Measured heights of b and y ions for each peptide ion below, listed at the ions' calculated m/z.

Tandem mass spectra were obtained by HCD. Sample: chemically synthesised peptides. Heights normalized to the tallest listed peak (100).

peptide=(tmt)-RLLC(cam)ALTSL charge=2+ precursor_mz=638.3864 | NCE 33
- [132.102,8] <y1>
- [219.134,38] <y2>
- [320.182,12] <y3>
- [386.271,4] <b1>
- [386.739,8] <b4^2>
- [422.257,28] <b5^2>
- [433.266,1] <y4>
- [478.799,66] <b6^2>
- [499.355,2] <b2>
- [529.323,100] <b7^2>
- [572.839,60] <b8^2>
- [612.439,6] <b3>
- [664.333,1] <y6>
- [772.470,2] <b4>
- [843.507,11] <b5>
- [956.591,22] <b6>
- [1057.639,12] <b7>
- [1144.671,3] <b8>

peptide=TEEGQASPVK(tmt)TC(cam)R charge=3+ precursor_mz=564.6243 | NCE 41
- [175.119,27] <y1>
- [231.098,82] <b2>
- [360.140,5] <b3>
- [397.231,20] <y4^2>
- [436.197,14] <y3>
- [495.292,100] <y6^2>
- [538.808,73] <y7^2>
- [574.326,82] <y8^2>
- [638.356,17] <y9^2>
- [666.866,82] <y10^2>
- [731.388,51] <y11^2>
- [989.576,29] <y6>
- [1076.608,11] <y7>
- [1147.646,5] <y8>

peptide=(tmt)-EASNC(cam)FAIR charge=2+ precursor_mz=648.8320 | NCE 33
- [175.119,100] <y1>
- [288.203,8] <y2>
- [359.213,48] <b1>
- [430.250,21] <b2>
- [506.309,7] <y4>
- [517.282,13] <b3>
- [631.325,30] <b4>
- [666.339,7] <y5>
- [780.382,10] <y6>
- [791.356,59] <b5>
- [867.414,23] <y7>
- [938.424,95] <b6>
- [1009.461,94] <b7>
- [1122.545,33] <b8>

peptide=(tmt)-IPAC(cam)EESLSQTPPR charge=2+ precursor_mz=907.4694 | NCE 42
- [175.119,39] <y1>
- [272.172,14] <y2>
- [343.254,100] <b1>
- [369.224,80] <y3>
- [440.307,5] <b2>
- [470.272,14] <y4>
- [511.344,11] <b3>
- [598.331,6] <y5>
- [671.375,7] <b4>
- [685.363,12] <y6>
- [798.447,5] <y7>
- [800.417,6] <b5>
- [885.479,19] <y8>
- [929.460,5] <b6>
- [1014.521,11] <y9>
- [1016.492,6] <b7>
- [1129.576,2] <b8>
- [1143.564,6] <y10>
- [1216.608,2] <b9>
- [1303.595,5] <y11>
- [1374.632,4] <y12>
- [1471.685,22] <y13>

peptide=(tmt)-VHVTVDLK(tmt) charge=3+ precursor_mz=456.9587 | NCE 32
- [233.652,26] <b2^2>
- [283.187,18] <b3^2>
- [329.239,17] <b1>
- [333.710,50] <b4^2>
- [376.276,48] <y1>
- [383.245,4] <b5^2>
- [440.758,16] <b6^2>
- [466.298,100] <b2>
- [489.360,54] <y2>
- [565.366,21] <b3>
- [604.387,79] <y3>
- [666.414,9] <b4>
- [703.455,33] <y4>
- [804.503,22] <y5>
- [880.509,4] <b6>